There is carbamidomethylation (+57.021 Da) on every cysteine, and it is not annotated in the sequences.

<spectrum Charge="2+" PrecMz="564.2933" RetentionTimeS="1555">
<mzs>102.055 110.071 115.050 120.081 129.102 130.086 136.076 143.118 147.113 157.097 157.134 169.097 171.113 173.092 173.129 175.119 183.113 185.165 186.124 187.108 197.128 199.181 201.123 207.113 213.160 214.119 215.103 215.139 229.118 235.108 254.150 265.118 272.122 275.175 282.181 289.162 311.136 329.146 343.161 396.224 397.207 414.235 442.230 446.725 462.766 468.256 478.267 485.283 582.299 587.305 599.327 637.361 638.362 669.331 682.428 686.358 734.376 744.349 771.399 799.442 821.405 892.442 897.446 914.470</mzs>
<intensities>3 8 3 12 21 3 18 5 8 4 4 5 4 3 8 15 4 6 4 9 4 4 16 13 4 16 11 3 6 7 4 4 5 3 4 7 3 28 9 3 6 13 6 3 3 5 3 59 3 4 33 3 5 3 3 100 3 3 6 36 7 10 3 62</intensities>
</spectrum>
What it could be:
  GGVDLSNPVNR (99%)
Monoisotopic mass: 1126.5731 Da
Precursor mass error: -0.9 ppm
Matched intensity: 71%
Bonds covered: 8 of 10
Order not fixed by the main ion series: P8-V9
Ions assigned: 686.358 (y6), 914.470 (y8), 485.283 (y4), 799.442 (y7), 599.327 (y5), 329.146 (b4), 129.102 (internal GV-CO), 214.119 (b3), 201.123 (internal LS), 175.119 (y1), 414.235 (a5), 215.103 (internal VD), 187.108 (internal VD-CO), 173.129 (internal LS-CO), 289.162 (y2), 229.118 (internal DL), 442.230 (b5), 468.256 (y4-NH3), 272.122 (internal GVD), 183.113 (internal LS-H2O), 157.097 (internal GV), 186.124 (a3), 197.128 (internal PV), 897.446 (y8-NH3), 582.299 (y5-NH3), 669.331 (y6-NH3), 115.050 (b2), 311.136 (b4-H2O)

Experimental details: The digestion used trypsin. Fragmentation: HCD; instrument: Orbitrap Exploris 480.